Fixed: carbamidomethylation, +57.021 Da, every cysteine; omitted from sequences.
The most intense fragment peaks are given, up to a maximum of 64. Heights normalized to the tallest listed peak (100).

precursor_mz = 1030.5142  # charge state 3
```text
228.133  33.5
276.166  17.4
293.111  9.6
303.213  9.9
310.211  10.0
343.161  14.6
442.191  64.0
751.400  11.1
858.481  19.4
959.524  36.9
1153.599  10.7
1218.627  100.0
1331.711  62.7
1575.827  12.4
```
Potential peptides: {"GVADPTGADPLVEYEMLLGMATGQAEAVRK": "90%"}
Elemental formula: C133H217N35O45S2
Monoisotopic mass: 3088.5209 Da
Error: -0.0 ppm
Matched intensity: 93%
What each peak is: 303.213 = y2 | 858.481 = y8 | 959.524 = y9 | 1218.627 = y12 | 1331.711 = y13 | 1575.827 = y15 | 1153.599 = y21 2+ | 228.133 = b3 | 343.161 = b4 | 293.111 = int. EY | 310.211 = int. PLV | 442.191 = int. PTGAD

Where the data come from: Species sampled: Microbacterium sp. Experimental condition: strain: Viu2A. The proteins were cleaved with trypsin. The mass spectrometer used for acquisition was Q Exactive HF.